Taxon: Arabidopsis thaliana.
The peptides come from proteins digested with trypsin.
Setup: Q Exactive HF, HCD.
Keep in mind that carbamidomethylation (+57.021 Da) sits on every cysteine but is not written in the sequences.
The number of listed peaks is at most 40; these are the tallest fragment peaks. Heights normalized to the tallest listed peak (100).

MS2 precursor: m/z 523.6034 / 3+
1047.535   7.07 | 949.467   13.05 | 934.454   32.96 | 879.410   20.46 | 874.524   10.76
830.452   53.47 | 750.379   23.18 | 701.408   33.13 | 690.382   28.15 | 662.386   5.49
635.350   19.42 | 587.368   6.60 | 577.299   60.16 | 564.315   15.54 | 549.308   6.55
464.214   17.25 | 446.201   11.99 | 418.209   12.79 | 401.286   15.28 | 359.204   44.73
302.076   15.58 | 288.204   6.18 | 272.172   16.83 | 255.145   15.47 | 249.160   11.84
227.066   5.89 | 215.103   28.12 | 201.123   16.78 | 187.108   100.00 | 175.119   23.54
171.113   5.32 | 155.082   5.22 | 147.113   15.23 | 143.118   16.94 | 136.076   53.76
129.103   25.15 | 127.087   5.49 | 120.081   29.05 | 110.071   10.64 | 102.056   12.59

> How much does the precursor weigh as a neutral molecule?
1567.788 Da, i.e. (m/z − 1.00728) × 3.

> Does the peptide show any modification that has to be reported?
Negative.

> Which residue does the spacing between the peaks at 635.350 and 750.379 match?
Subtraction gives 115.029, which matches the residue mass of aspartate (D) (115.027).

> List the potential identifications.
KGYDIIEDLYSPR
P(correct): 99%

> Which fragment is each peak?
imm E at 102.056, imm Y at 136.076, y1 at 175.119, y2-NH3 at 255.145, y2 at 272.172, y3 at 359.204, b4-H2O at 446.201, b4 at 464.214, b5 at 577.299, y5 at 635.350, a6 at 662.386, b6 at 690.382, y6 at 750.379, b8 at 934.454, b9 at 1047.535

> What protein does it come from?
Importin beta-like SAD2 homolog (At3g59020, F4J738), residues 375 to 387 (not unique: other genes encoding it, 1).

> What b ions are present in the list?
b4, b5, b6, b8 and b9.